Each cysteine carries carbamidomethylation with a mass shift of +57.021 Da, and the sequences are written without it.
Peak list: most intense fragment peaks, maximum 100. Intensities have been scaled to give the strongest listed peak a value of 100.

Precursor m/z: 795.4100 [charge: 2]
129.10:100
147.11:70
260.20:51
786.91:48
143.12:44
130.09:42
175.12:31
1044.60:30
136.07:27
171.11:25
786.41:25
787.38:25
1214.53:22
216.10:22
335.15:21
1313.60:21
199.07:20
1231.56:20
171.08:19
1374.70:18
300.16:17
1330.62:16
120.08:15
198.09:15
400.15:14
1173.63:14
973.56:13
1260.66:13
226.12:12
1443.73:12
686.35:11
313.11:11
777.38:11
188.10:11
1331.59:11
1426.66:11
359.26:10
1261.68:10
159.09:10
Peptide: QSNSEASLREEVLK
Assignment confidence: confident, 99%
Mods: none; Formula: C65H112N20O26; Error: -0.1 ppm; Bonds covered: 8 of 13; Source protein: Programmed cell death 6-interacting protein (Pdcd6ip, Q9QZA2); Taxon: Rattus norvegicus
Labelled peaks:
y1+ 147.11
y2+ 260.20
y3+ 359.26
y8+ 973.56
y9+ 1044.60
y10+ 1173.63
y11+ 1260.66
y12+ 1374.70
b2+ 216.10
b11+ 1231.56
b12+ 1330.62
b13+ 1443.73
y1-H2O+ 129.10
y1-NH3+ 130.09
b2-H2O+ 198.09
b2-NH3+ 199.07
b3-NH3+ 313.11
b4-NH3+ 400.15
b11-NH3+ 1214.53
b12-NH3+ 1313.60
b13-NH3+ 1426.66
a2+ 188.10
precursor-H2O++ 786.41
precursor-NH3++ 786.91

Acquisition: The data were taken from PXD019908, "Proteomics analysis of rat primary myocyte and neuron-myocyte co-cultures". The sample material stems from Rattus norvegicus. Enzyme: trypsin. Mass spectrometer: Q Exactive.